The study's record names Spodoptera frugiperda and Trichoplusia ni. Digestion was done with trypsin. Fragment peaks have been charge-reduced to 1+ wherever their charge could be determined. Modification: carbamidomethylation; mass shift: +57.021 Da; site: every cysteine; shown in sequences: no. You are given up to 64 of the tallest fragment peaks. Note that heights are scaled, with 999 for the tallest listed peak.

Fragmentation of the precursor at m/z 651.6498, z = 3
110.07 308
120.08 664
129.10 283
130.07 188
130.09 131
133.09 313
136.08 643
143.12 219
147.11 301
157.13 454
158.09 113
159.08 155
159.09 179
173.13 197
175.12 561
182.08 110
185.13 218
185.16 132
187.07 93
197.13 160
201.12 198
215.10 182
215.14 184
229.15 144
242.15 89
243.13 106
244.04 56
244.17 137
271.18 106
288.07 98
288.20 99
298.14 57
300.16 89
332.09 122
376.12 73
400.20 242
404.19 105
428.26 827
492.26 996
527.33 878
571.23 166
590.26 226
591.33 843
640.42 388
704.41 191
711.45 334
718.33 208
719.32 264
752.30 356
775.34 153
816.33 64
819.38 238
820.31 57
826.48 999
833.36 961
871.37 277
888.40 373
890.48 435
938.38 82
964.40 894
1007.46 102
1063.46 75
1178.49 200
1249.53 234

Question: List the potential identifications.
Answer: VYHGFDNMVDALVGM[Oxidation]LR
Estimated confidence: 0.99

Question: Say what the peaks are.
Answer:
110.07 → immonium H
120.08 → immonium F
136.08 → immonium Y
157.13 → int(AL-CO)
158.09 → y1-NH3
159.08 → int(DA-CO)
175.12 → y1
185.13 → int(AL)
187.07 → int(DA)
215.10 → int(VD)
271.18 → y2-NH3
288.20 → y2
300.16 → int(DAL)
400.20 → b3
428.26 → y4-CH4SO
492.26 → y4
527.33 → y5-CH4SO
591.33 → y5
640.42 → y6-CH4SO
704.41 → y6
711.45 → y7-CH4SO
719.32 → b6
816.33 → b7-NH3
826.48 → y8-CH4SO
833.36 → b7
890.48 → y8
964.40 → b8
1063.46 → b9
1178.49 → b10
1249.53 → b11

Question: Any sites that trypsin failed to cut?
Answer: No missed cleavages.

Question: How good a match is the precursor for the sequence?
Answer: The calculated value is m/z 651.6501, and the resulting error is -0.4 ppm.

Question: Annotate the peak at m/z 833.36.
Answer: The signal at m/z 833.36 corresponds to b7, namely the first 7 residues (VYHGFDN), charge 1+.

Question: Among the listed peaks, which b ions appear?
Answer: b3, b6, b7, b8, b9, b10 and b11.